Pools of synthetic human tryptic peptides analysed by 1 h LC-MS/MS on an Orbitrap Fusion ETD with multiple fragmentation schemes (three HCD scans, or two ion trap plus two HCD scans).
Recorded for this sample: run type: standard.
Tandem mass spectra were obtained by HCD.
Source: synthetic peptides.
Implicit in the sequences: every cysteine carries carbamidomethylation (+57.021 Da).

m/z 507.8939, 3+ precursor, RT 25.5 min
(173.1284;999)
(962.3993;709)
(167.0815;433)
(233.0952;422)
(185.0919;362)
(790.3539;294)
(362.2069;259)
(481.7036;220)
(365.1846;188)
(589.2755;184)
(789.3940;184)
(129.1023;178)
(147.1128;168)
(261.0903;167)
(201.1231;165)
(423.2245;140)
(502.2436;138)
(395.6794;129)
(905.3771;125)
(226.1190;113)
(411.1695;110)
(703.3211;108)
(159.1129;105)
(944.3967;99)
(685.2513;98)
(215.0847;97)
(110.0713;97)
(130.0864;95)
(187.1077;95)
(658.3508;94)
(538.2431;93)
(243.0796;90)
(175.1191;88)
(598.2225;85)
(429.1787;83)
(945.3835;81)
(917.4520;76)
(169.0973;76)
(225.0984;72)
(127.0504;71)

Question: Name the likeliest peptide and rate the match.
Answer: EMVSLGDSNSHSMK, 99%

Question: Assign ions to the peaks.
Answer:
147.11: y1
365.18: y3
502.24: y4
589.28: y5
703.32: y6
790.35: y7
395.68: y7 2+
905.38: y8
962.40: y9
481.70: y9 2+
538.24: y10 2+
261.09: b2
129.10: y1-H2O
130.09: y1-NH3
944.40: y9-H2O
243.08: b2-H2O
429.18: b4-H2O
233.10: a2
159.11: VS-CO internal
169.10: VS-H2O internal
173.13: SL-CO internal
187.11: VS internal
201.12: SL internal
225.10: SH internal
110.07: imm. H